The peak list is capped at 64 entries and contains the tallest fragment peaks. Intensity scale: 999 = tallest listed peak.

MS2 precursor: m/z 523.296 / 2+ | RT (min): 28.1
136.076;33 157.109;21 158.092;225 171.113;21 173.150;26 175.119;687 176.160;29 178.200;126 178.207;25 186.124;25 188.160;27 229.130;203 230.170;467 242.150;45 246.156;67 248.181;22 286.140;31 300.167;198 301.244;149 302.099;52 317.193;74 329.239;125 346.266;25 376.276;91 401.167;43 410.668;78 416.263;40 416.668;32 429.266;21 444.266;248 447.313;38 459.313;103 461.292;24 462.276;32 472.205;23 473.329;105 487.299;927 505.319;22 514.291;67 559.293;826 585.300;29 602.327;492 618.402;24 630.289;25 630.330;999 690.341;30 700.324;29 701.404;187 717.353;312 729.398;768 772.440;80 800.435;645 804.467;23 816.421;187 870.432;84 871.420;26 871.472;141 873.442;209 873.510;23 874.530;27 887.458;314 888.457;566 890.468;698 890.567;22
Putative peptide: [+229.1629]-VDDAVAAR
Match confidence: confident, 99%
Calculated monoisotopic mass: 1044.5767 Da
Backbone bonds with an ion: 7 of 7
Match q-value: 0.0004
Species: Mus musculus
Fragment matches: 157.109 is y1-H2O, 158.092 is y1-NH3, 171.113 is AV internal, 175.119 is y1, 229.130 is y2-NH3, 230.170 is cleaved tag, 242.150 is AVA internal, 246.156 is y2, 286.140 is DAV internal, 300.167 is y3-NH3, 301.244 is a1, 302.099 is DDA internal, 317.193 is y3, 329.239 is b1, 401.167 is DDAV internal, 416.263 is y4, 444.266 is b2, 487.299 is y5, 514.291 is precursor-H2O²⁺, 559.293 is b3, 585.300 is y6-NH3, 602.327 is y6, 630.330 is b4, 700.324 is y7-NH3, 701.404 is a5, 717.353 is y7, 729.398 is b5, 772.440 is a6, 800.435 is b6, 871.472 is b7

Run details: The sample under study is from Mus musculus. Experimental condition: run type: fraction series; material: liver; genotype: Hlcs floxed; time: 24 h fasted; tmt mix: eGFP-injected control and iCre-injected Hlcs liver knockout; fraction: 7. Proteolysis was carried out with trypsin. MS2 spectra: HCD, acquired on Orbitrap Fusion Lumos.